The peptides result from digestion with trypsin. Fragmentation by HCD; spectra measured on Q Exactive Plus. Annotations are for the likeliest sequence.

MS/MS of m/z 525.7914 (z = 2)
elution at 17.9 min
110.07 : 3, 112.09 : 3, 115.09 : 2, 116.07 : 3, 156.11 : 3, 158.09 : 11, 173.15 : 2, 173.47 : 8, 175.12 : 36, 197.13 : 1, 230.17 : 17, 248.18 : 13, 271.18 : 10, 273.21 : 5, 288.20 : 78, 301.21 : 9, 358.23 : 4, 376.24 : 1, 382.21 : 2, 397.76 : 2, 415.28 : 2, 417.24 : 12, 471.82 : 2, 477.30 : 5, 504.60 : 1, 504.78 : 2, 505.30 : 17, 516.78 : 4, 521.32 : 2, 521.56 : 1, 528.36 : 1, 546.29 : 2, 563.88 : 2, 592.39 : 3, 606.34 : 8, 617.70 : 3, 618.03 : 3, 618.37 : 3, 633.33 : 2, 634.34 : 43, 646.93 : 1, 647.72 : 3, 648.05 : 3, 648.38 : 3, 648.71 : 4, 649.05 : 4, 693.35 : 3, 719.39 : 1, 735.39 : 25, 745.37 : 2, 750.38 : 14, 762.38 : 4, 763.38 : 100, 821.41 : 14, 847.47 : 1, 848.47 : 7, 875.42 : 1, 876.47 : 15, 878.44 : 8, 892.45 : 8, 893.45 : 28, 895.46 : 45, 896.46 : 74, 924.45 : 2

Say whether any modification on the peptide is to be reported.
Yes - a TMT 6/10/11-plex tag on the N-terminus.

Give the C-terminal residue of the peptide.
R, that is, arginine.

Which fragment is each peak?
175.12 y1 +R | 288.20 y2 +L | 417.24 y3 +E | 546.29 y4 +E | 693.35 y5 +F | 750.38 y6 +G | 301.21 b1 +(tmt)-A | 358.23 b2 +G | 505.30 b3 +F | 634.34 b4 +E | 763.38 b5 +E | 876.47 b6 +L | 158.09 y1-NH3 | 271.18 y2-NH3 | 745.37 b5-H2O | 273.21 a1 | 477.30 a3 | 606.34 a4 | 735.39 a5 | 848.47 a6 | 516.78 parent-H2O++ | 112.09 R-NH3 immonium | 230.17 intact tag

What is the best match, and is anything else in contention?
(tmt)-AGFEELR
Conf.: secure, 99%
Other possibilities: n/a

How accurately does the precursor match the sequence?
Calculation gives m/z 525.7927, hence an error of -2.5 ppm.

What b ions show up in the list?
b1, b2, b3, b4, b5 and b6.

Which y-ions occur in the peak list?
y1, y2, y3, y4, y5 and y6.

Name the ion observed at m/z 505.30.
Ion: b3. m/z: 505.30. Corresponds to the first 3 residues (AGF), charge 1+.